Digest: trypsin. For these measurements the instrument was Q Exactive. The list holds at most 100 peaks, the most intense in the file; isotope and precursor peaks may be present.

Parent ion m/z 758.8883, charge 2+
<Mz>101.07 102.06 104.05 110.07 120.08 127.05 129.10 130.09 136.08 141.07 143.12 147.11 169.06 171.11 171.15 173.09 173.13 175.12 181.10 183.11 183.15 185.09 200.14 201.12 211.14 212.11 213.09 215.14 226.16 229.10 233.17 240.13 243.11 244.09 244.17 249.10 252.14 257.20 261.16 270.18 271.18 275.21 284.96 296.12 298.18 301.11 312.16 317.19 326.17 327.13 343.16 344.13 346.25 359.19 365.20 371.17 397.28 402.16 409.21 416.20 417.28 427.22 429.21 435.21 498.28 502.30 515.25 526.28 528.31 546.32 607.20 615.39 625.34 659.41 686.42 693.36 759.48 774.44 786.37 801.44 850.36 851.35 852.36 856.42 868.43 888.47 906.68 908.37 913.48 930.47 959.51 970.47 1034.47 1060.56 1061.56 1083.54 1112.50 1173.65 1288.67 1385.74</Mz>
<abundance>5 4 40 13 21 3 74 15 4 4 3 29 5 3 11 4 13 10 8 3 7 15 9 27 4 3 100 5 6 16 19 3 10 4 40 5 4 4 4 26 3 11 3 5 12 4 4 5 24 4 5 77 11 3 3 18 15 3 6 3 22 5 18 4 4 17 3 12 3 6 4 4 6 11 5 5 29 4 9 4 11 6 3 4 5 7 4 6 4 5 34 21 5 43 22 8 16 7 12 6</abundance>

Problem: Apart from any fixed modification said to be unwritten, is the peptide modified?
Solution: No.

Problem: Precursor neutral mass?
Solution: 1515.762 Da, i.e. (m/z − 1.00728) × 2.

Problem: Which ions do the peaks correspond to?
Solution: y1 +K at 147.11 | y2 +K at 275.21 | y3 +A at 346.25 | y4 +A at 417.28 | y5 +E at 546.32 | y6 +L at 659.41 | y7 +D at 774.44 | y8 +N at 888.47 | y9 +A at 959.51 | y10 +T at 1060.56 | y11 +I at 1173.65 | y12 +D at 1288.67 | y13 +P at 1385.74 | y13++ at 693.36 | b2 +MP at 229.10 | b3 +D at 344.13 | y1-H2O at 129.10 | y1-NH3 at 130.09 | y2-H2O at 257.20 | y5-H2O at 528.31 | AND internal at 301.11 | PDI internal at 326.17 | NDL internal at 343.16 | TAND internal at 402.16 | PDIT internal at 427.22 | immonium E at 102.06 | immonium M at 104.05

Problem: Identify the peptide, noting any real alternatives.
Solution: MPDITANDLEAAKK, confident, 99%
Likely co-fragmented peptide: FIQHVQDEDLTVDGAM(+15.99)TDPK, charge 3, m/z 759.03; its peaks: y2 at 244.17 | b2 at 261.16 | y3 at 359.19 | b4 at 526.28 | b5 at 625.34 | y8 at 850.36 | b7 at 868.43 | b9 at 1112.50